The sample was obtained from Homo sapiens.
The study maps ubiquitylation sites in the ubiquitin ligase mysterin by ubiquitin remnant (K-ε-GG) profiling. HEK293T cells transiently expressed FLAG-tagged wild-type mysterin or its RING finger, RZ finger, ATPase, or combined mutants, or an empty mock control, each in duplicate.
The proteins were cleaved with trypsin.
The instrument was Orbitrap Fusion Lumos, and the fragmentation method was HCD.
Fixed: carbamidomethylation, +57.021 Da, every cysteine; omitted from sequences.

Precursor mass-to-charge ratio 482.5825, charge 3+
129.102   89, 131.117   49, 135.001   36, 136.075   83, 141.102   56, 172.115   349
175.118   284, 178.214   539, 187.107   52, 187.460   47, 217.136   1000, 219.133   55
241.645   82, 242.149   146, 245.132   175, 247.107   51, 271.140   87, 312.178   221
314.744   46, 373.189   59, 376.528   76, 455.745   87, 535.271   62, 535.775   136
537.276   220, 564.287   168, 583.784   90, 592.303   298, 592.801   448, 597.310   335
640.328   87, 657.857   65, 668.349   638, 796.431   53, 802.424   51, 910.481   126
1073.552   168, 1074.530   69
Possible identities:
* MLQYK[GG]ADGIHR [confident, 99%]
Modifications: a diglycine remnant of ubiquitin on K5
Theoretical neutral mass: 1444.7245 Da
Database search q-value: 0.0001
Observed mass: 1444.726 Da
Identified fragments:
- 175.12: y1 +R
- 312.18: y2 +H
- 241.65: y4++ +GI
- 597.31: y5 +D
- 668.35: y6 +A
- 910.48: y7 +K[GG]
- 455.75: y7++
- 1073.55: y8 +Y
- 537.28: y8++
- 657.86: y10++ +LQ
- 245.13: b2 +ML
- 373.19: b3 +Q
- 592.30: y9-H2O++
- 592.80: y9-NH3++
- 217.14: a2
- 242.15: int(LQ)
- 136.08: Y immonium